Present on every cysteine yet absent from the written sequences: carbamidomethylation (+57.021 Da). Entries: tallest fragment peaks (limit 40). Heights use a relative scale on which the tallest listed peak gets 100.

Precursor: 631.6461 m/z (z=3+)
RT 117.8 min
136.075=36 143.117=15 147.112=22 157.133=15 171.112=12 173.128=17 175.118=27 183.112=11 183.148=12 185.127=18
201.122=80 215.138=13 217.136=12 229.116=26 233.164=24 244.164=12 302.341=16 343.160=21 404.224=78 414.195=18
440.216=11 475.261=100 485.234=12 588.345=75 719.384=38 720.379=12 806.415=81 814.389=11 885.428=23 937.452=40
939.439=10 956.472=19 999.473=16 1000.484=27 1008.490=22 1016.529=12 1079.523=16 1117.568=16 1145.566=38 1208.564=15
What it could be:
* DLNAASLEAAMSMIAGTAR - toss-up
* DLNAASIEAAMSMIAGTAR - toss-up
Mass alone cannot separate the I and L versions.
Interpreted peaks under the best match: 157.133 is IA-CO internal, 175.118 is y1, 185.127 is IA internal, 201.122 is a2, 229.116 is b2, 343.160 is b3, 404.224 is y4, 414.195 is b4, 475.261 is y5, 485.234 is b5, 588.345 is y6, 719.384 is y7, 806.415 is y8, 814.389 is b8, 885.428 is b9, 937.452 is y9, 939.439 is b10-NH3, 956.472 is b10, 1008.490 is y10, 1079.523 is y11, 1208.564 is y12

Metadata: The protein sample was treated with trypsin for digestion.